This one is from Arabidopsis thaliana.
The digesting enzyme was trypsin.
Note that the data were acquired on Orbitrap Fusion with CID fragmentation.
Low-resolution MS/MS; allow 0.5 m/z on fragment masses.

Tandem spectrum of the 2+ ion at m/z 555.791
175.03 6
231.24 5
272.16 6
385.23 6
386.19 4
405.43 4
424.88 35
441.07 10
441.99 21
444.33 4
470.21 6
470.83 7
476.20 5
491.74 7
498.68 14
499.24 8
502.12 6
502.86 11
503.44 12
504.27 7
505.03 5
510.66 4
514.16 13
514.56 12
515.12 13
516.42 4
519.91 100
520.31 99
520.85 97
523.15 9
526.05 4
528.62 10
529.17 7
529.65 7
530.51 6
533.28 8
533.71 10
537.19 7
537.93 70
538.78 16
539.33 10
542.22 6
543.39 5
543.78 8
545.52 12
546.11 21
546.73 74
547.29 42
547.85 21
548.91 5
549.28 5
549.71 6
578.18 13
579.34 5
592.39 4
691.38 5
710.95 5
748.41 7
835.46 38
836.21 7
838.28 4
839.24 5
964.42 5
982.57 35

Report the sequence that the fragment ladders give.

The 2+ precursor ion, m/z 555.791, has neutral mass 1109.567 Da.

Take water plus a proton (19.018) as the start and read the y series from the C-terminus:
y1 175.03: +156.01 = R
y(n) 578.18: +403.15 = an unresolved gap
y(n) 691.38: +113.20 = L/I
y(n) 748.41: +57.03 = G
y(n) 835.46: +87.05 = S
y(n) 982.57: +147.11 = F
Beyond the last y ion, up to the whole peptide (MH+): 128.00 = K/Q

What the steps support is (K/Q)FSGL[gap 403.15]R; they leave the rest open. Mass does not tell L from I, so L stands for either.

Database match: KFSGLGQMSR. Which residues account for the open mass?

403.15: GQMS, 403.153 by calculation
Calculated mass 1109.565 Da; observed 1109.567 Da.

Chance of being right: 99%
Ion assignments: 175.03: y1; 491.74: y9++; 516.42: b5-NH3; 533.28: b5; 546.73: parent-H2O++; 578.18: y5; 579.34: y5 13C; 691.38: y6; 748.41: y7; 835.46: y8; 964.42: y9-H2O; 982.57: y9